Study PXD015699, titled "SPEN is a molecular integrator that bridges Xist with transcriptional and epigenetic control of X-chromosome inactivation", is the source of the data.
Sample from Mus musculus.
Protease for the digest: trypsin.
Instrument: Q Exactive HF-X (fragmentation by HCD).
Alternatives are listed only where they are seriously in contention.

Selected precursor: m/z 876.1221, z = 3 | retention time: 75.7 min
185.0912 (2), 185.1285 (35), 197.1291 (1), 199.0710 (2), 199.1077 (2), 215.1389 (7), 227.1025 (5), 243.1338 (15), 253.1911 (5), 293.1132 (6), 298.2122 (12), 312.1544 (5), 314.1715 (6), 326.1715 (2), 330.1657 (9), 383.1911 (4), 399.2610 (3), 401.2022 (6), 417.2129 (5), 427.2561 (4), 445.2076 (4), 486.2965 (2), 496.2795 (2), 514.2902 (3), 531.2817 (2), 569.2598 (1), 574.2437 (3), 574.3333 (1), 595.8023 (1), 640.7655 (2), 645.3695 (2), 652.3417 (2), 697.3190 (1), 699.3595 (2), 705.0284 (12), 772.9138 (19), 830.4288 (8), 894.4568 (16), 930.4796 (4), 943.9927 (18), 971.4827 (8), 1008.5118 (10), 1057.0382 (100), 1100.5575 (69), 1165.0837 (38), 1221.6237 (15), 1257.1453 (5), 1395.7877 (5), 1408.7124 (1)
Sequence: LALESPEVQDLQLEREMALATNR
Estimated confidence: firm, 99%
Explained intensity: 87%; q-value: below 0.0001; Protein match: Vacuolar protein sorting-associated protein 37C (Vps37c, Q8R105); Location: 25-47; Precursor neutral mass: 2625.344 Da; Order not fixed by the main ion series: L11-Q12, R15-M17, L19-R23
Identified fragments: y18++ 1057.04; y19++ 1100.56; y20++ 1165.08; b2 185.13; y13++ 772.91; y16++ 943.99; y15++ 894.46; y21++ 1221.62; int(LE) 243.13; b3 298.21; y17++ 1008.51; int(LES) 330.17; y14++ 830.43; int(LE-CO) 215.14; int(ALES) 401.20; int(ALE) 314.17; int(PE) 227.10; y22++ 1257.15; int(LES-H2O) 312.15; b4 427.26; a4 399.26; b5 514.29; int(PEV) 326.17; y6 645.37; y11++ 652.34; int(PE-CO) 199.11; int(SP) 185.09; a5 486.30; y9++ 531.28; b5-H2O 496.28; y5 574.33; int(PEVQD) 569.26; y10++ 595.80